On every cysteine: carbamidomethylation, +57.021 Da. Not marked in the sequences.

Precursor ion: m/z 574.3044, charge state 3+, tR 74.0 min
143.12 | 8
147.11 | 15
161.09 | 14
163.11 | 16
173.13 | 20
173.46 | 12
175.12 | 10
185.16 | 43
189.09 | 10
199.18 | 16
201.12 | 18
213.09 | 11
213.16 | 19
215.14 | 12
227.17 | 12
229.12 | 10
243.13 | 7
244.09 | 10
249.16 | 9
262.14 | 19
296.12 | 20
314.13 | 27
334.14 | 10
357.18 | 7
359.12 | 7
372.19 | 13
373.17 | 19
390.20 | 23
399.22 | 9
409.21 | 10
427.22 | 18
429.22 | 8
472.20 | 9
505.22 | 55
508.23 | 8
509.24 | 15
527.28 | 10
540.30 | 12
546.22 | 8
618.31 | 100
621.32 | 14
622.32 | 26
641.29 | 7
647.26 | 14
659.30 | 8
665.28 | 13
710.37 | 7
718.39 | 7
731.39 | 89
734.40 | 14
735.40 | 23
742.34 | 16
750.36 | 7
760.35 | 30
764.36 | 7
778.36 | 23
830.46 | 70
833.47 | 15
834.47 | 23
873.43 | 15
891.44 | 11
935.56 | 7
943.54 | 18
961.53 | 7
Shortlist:
1. TSYPDTLIVILDQDK - 0.99
Modifications: none
Monoisotopic mass: 1719.8931 Da
Error: -1.0 ppm
Share of listed intensity explained: 72%
Bonds covered: 10 of 14
Peak identities: y1 147.11; a2 161.09; internal IV-CO 185.16; b2 189.09; internal LI-CO 199.18; internal LD-CO 201.12; internal PD 213.09; internal IV 213.16; internal TL 215.14; internal LI 227.17; internal LD 229.12; internal DQ 244.09; y2 262.14; internal PDT-H2O 296.12; internal PDT 314.13; b3-H2O 334.14; internal LDQ 357.18; internal DQD 359.12; y3-H2O 372.19; y3-NH3 373.17; y3 390.20; internal PDTL 427.22; internal LDQD 472.20; y4 505.22; internal PDTLI 540.30; b5-H2O 546.22; y5 618.31; b6-H2O 647.26; b6 665.28; y6 731.39; a7 750.36; b7-H2O 760.35; b7 778.36; y7 830.46; b8-H2O 873.43; b8 891.44; y8 943.54

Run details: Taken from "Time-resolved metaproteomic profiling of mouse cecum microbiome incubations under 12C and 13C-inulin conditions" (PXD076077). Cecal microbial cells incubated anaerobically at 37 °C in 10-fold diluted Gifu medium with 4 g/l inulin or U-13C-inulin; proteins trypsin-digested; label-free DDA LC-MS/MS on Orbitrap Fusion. Protease: trypsin. The measurements used Orbitrap Fusion as the mass spectrometer and HCD for fragmentation.